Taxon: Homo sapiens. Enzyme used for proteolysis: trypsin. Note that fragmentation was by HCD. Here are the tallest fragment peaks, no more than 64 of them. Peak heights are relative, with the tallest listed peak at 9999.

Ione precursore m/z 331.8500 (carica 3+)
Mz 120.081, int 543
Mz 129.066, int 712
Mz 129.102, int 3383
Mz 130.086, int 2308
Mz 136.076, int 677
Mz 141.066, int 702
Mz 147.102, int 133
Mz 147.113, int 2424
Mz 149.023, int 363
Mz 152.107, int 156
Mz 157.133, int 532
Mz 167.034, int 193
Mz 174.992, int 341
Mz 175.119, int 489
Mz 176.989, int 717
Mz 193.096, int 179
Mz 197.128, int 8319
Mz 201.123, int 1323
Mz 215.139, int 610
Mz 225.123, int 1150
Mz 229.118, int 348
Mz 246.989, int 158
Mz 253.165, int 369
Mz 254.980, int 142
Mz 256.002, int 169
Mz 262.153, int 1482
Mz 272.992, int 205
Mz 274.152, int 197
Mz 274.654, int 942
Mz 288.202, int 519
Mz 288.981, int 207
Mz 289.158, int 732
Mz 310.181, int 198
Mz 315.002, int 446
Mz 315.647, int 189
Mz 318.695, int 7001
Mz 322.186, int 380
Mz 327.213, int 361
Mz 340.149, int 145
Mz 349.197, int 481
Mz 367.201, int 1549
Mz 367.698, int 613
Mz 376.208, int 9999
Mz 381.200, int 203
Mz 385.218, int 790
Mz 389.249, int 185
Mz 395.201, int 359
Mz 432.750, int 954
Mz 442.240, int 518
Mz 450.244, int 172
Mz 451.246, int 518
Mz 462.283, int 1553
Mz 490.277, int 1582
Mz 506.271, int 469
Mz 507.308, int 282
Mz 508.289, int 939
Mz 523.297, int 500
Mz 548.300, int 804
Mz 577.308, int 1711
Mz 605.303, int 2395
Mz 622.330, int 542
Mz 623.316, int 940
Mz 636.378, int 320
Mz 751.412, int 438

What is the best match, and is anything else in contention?
ELDLRGYK
P(correct): 0.99

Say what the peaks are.
y1-H2O+ (129.102), y1-NH3+ (130.086), imm Y (136.076), y1+ (147.113), int. LD-CO (201.123), a2+ (215.139), b2-H2O+ (225.123), int. LD (229.118), y4++ (262.153), y5++ (318.695), int. LRG (327.213), b3-H2O+ (340.149), y3+ (367.201), y6-NH3++ (367.698), y6++ (376.208), int. DLR (385.218), y7++ (432.750), int. DLRG (442.240), int. LRGY (490.277), y4-NH3+ (506.271), y4+ (523.297), y5+ (636.378), y6+ (751.412)

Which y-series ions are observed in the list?
y1, y3, y4, y5, y6 and y7.